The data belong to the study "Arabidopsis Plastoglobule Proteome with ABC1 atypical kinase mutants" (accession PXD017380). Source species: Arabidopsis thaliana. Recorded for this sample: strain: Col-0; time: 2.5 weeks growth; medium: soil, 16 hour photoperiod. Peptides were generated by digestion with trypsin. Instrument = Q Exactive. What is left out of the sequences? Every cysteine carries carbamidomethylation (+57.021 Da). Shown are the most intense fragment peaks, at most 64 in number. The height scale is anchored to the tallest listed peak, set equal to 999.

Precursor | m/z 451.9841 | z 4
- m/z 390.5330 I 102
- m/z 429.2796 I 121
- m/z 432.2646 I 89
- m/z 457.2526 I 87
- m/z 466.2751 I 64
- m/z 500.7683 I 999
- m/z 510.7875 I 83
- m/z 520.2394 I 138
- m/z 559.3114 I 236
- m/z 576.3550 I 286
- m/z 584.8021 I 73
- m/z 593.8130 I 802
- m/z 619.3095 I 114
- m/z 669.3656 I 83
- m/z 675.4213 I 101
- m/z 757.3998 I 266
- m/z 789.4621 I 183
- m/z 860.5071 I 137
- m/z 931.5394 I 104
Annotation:
432.2646	y4
457.2526	y10^2+
500.7683	y11^2+
520.2394	b4
584.8021	y12-H2O^2+
593.8130	y12^2+
619.3095	b5
757.3998	y9
Shortlist: {"FKEDVWSRPGGGGGISR": "90%"}
Chemical formula: C79H121N25O24; Mass error: +3.1 ppm; Bonds covered: 6 of 16; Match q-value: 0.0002; Measured neutral mass: 1803.907 Da